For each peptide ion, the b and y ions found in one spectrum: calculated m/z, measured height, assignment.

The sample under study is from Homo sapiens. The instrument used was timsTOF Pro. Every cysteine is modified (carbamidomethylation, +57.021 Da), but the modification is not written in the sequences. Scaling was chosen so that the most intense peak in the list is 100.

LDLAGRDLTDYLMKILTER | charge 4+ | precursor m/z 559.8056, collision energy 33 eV
304.162; 53 = y2
380.240; 53 = y6++
405.209; 40 = y3
518.293; 82 = y4
583.834; 57 = y9++
631.377; 100 = y5
641.347; 19 = y10++
741.389; 59 = b7
759.472; 37 = y6
803.419; 6 = b14++
890.513; 80 = y7
948.006; 58 = y16++
1003.597; 26 = y8
1070.548; 49 = b10

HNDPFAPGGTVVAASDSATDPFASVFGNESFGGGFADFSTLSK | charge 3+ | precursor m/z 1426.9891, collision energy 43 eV
367.136; 89 = b3
448.277; 100 = y4
797.404; 56 = y7
1157.025; 96 = b24++
1186.574; 77 = y12
1242.571; 65 = y24++
1430.146; 73 = b29++
1643.265; 11 = y33++
1694.777; 52 = b18

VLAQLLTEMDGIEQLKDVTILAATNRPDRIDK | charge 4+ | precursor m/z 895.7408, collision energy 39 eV
284.197; 63 = b3
412.255; 56 = b4
525.340; 100 = b5
628.839; 50 = y11++
638.424; 47 = b6
741.923; 47 = y13++
743.405; 8 = y6
792.447; 51 = y14++
841.981; 58 = y15++
891.987; 78 = b16++
963.542; 87 = y17++
1020.084; 56 = y18++
1148.635; 37 = y20++
1291.201; 34 = y23++

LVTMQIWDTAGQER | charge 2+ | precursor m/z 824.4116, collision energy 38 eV
304.162; 74 = y2
314.207; 8 = b3
489.242; 71 = y4
560.279; 33 = y5
573.307; 70 = b5
661.326; 68 = y6
686.391; 71 = b6
776.353; 61 = y7
872.470; 39 = b7
962.433; 91 = y8
987.497; 100 = b8
1075.517; 36 = y9
1203.575; 70 = y10
1334.616; 42 = y11
1435.663; 42 = y12

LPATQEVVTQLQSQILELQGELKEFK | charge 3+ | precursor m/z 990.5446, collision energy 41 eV
423.224; 25 = y3
511.287; 54 = b5
551.319; 100 = y4
640.330; 34 = b6
664.403; 30 = y5
667.372; 43 = y11++
739.398; 34 = b7
831.459; 47 = y14++
838.467; 48 = b8
850.467; 46 = y7
1091.609; 60 = y9

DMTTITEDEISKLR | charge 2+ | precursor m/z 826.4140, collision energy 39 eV
348.122; 44 = b3
503.330; 66 = y4
616.414; 100 = y5
663.302; 80 = b6
745.457; 30 = y6
860.484; 57 = y7
989.526; 53 = y8
1090.574; 59 = y9
1203.658; 43 = y10

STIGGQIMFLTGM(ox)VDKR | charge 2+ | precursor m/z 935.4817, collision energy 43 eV
303.214; 75 = y2
418.241; 69 = y3
517.309; 61 = y4
657.357; 69 = b7
664.345; 100 = y5
788.397; 54 = b8
935.466; 99 = b9
935.498; 82 = y8
1082.566; 46 = y9
1213.607; 25 = y10
1326.691; 39 = y11
1568.792; 46 = y14

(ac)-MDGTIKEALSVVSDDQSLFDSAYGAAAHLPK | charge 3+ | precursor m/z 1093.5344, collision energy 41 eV
543.291; 57 = y11++
600.804; 51 = y12++
636.383; 27 = y6
674.338; 67 = y13++
764.441; 74 = y8
838.426; 81 = y16++
998.542; 45 = y10
1001.497; 38 = b9
1088.529; 78 = b10
1097.515; 100 = b20++
1187.598; 43 = b11
1200.601; 40 = y12
1258.081; 6 = b23++
1286.666; 24 = b12

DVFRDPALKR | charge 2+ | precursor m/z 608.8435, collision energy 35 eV
303.214; 67 = y2
518.272; 55 = b4
584.388; 56 = y5
633.299; 100 = b5
699.415; 60 = y6
730.352; 54 = b6
801.389; 67 = b7
1042.568; 87 = b9

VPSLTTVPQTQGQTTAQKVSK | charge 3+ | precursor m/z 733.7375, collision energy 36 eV
397.245; 40 = b4
461.308; 36 = y4
498.292; 21 = b5
589.367; 60 = y5
599.340; 63 = b6
638.846; 69 = y12++
698.408; 38 = b7
751.402; 100 = y14++
761.452; 45 = y7
795.461; 15 = b8
800.936; 61 = y15++
851.460; 47 = y16++
862.499; 37 = y8
901.984; 87 = y17++
923.520; 56 = b9
990.558; 32 = y9
1002.042; 38 = y19++
1024.567; 17 = b10
1047.579; 63 = y10
1050.568; 71 = y20++
1175.638; 23 = y11
1276.686; 82 = y12
1337.706; 33 = b13
1501.797; 23 = y14